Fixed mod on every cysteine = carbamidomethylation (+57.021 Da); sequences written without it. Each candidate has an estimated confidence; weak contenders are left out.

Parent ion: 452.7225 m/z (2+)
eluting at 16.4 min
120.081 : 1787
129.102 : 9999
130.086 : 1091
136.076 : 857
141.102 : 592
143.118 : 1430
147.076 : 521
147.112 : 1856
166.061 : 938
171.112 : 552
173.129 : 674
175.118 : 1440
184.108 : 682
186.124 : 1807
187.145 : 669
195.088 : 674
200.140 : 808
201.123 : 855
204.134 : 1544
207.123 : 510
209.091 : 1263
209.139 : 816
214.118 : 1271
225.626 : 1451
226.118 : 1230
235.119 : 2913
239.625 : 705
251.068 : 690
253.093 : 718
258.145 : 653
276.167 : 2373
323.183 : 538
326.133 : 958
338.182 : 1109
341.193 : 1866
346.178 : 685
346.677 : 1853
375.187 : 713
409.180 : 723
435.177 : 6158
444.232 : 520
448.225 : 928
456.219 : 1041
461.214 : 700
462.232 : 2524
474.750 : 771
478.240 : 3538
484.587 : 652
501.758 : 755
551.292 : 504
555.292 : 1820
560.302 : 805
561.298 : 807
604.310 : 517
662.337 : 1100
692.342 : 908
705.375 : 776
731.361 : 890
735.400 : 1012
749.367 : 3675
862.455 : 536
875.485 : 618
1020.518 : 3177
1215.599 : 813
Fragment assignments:
- y4, 462.232
- y2, 276.167
- y1, 175.118
- y6, 662.337
- b3-18, 326.133
- y5, 561.298
Call: (ac)-AETVADTR, 90%
Modifications: acetylation on the N-terminus
Formula: C36H61N11O16
Matched intensity: 11%
Bond coverage: 5 of 7
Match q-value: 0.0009
Species: Homo sapiens
Measured neutral mass: 903.430 Da
Likely also present: DKPHVNVGTIGHVDHGK, charge 4, m/z 453.24; its peaks: y1 147.112, y2 204.134, y3 341.193, y4 456.219, b4 478.240, y6 692.342, y7 749.367, y8 862.455, y10 1020.518

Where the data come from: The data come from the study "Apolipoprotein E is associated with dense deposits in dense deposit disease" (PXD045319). The sample was sourced from Homo sapiens. The study compares the glomerular proteome of two forms of C3 glomerulopathy, dense deposit disease and C3 glomerulonephritis, to explain why deposits appear dense only in dense deposit disease. Glomeruli were laser-microdissected from kidney biopsies of patient cases and controls and analysed by label-free LC-MS/MS. Sample conditions: material: laser-microdissected glomeruli (FFPE kidney biopsy). Protein cleavage by trypsin.